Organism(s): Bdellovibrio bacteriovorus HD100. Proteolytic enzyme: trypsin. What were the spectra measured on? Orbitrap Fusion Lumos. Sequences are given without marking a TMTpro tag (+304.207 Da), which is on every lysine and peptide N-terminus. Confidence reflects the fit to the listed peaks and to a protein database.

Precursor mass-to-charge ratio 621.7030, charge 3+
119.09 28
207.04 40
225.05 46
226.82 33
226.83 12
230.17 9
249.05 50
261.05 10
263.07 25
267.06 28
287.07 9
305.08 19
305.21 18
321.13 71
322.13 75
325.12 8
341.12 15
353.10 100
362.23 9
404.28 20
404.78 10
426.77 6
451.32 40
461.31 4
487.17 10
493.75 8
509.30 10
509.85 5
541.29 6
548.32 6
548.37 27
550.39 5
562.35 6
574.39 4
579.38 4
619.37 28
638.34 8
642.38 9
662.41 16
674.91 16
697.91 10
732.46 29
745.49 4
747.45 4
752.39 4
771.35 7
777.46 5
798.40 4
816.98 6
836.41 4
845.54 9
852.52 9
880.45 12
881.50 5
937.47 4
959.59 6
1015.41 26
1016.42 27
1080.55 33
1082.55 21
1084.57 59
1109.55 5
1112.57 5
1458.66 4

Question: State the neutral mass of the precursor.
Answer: 1862.087 Da, the result of (m/z minus 1.00728) times 3.

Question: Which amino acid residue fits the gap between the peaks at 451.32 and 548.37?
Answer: The difference is 97.05, which corresponds to proline (P), residue mass 97.05.

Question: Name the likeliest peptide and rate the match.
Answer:
#1 VSQLINQNGGPK - 99%

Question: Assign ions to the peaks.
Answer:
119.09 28 none
207.04 40 none
225.05 46 none
226.82 33 none
226.83 12 none
230.17 9 none
249.05 50 none
261.05 10 none
263.07 25 none
267.06 28 none
287.07 9 none
305.08 19 none
305.21 18 whole tag
321.13 71 none
322.13 75 none
325.12 8 none
341.12 15 none
353.10 100 none
362.23 9 none
404.28 20 b1
404.78 10 none
426.77 6 none
451.32 40 y1
461.31 4 none
487.17 10 none
493.75 8 none
509.30 10 none
509.85 5 none
541.29 6 none
548.32 6 none
548.37 27 y2
550.39 5 none
562.35 6 none
574.39 4 none
579.38 4 none
619.37 28 b3
638.34 8 none
642.38 9 none
662.41 16 y4
674.91 16 none
697.91 10 none
732.46 29 b4
745.49 4 none
747.45 4 none
752.39 4 none
771.35 7 none
777.46 5 none
798.40 4 none
816.98 6 none
836.41 4 none
845.54 9 b5
852.52 9 none
880.45 12 none
881.50 5 none
937.47 4 none
959.59 6 none
1015.41 26 none
1016.42 27 none
1080.55 33 none
1082.55 21 none
1084.57 59 none
1109.55 5 none
1112.57 5 none
1458.66 4 none

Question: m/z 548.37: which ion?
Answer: m/z 548.37 is y2: the last 2 residues (PK), charge 1+.